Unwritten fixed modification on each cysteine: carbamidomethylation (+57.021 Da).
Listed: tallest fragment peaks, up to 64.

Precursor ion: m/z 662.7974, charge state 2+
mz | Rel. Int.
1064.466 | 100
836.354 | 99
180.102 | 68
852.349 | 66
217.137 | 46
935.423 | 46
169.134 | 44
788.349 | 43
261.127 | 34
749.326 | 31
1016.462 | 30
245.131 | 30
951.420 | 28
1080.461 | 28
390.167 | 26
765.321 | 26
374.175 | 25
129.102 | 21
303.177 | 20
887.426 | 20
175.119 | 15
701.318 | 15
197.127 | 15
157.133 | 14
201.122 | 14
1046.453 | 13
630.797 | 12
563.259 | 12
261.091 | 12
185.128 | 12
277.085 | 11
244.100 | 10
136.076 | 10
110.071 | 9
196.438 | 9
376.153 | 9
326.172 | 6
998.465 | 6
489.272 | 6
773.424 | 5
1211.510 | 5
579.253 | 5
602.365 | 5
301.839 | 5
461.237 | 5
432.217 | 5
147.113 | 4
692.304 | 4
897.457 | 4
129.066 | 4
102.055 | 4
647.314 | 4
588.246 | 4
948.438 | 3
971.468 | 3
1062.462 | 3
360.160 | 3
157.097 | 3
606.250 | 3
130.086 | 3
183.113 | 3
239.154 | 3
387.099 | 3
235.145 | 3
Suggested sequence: LM[Oxidation]EVSGEMEGAR [99%]
Modified residues: oxidation on M2 | Molecular formula: C52H89N15O21S2 | Monoisotopic mass: 1323.5799 Da | Precursor mass error: +0.3 ppm | Intensity explained: 40% | Bond coverage: 10 of 11 | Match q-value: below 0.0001 | Protein: Phosphomevalonate kinase (SMACR_03756, A0A8S8ZFP9) | Order not shown by the fragments: G10-A11
Marked peaks:
mz,ion
1064.466,y10
836.354,y8
935.423,y9
261.127,b2
749.326,y7
390.167,b3
303.177,y3
175.119,y1
197.127,b2-CH4SO
1046.453,y10-H2O
630.797,precursor-CH4SO 2+
563.259,y5
376.153,internal M[Oxidation]EV
326.172,b3-CH4SO
1211.510,y11
432.217,y4
692.304,y6
102.055,E immonium
606.250,y11 2+

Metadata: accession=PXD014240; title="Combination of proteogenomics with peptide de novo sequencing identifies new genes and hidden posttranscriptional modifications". Origin (species): Sordaria macrospora. The protease used was trypsin.